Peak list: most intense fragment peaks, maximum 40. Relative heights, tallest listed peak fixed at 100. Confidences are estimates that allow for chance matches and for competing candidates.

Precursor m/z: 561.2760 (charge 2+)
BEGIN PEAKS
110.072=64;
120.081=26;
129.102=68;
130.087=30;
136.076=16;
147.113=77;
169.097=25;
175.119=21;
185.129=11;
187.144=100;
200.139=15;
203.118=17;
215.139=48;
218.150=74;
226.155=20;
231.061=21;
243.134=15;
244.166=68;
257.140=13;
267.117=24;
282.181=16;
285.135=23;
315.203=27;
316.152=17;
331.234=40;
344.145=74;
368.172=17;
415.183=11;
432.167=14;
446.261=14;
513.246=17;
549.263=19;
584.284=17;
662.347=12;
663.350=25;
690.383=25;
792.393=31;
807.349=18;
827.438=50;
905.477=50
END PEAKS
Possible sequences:
#1 M(+15.99)FHFLDAPK, confident
Chemical formula: C53H76N12O13S
Mass error: -0.1 ppm
Cleavages seen: 5 of 8
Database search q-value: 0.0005
Neutral mass: 1120.537 Da
Residues the ladder does not order: M1-F2, F4-D6
Ion assignments: 110.072: immonium H | 120.081: immonium F | 129.102: y1-H2O | 130.087: y1-NH3 | 147.113: y1 | 226.155: y2-H2O | 244.166: y2 | 267.117: a2 | 315.203: y3 | 368.172: b3-CH4SO | 432.167: b3 | 513.246: internal-HFLD | 690.383: y6 | 807.349: b6 | 827.438: y7

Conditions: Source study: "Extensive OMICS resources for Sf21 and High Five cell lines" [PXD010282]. Species listed for the study: Spodoptera frugiperda and Trichoplusia ni. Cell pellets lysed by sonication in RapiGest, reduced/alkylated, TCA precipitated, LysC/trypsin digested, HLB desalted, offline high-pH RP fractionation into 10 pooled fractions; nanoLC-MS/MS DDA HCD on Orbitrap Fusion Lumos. Sample conditions: strain: Sf21; material: cells; extract: tryptic peptides, high pH reversed-phase prefractionated; method: MaxQuant Andromeda peak list, HCD FTMS. The sample was digested using trypsin. Processing: isotope clusters collapsed and converted to charge 1; other peaks left as measured.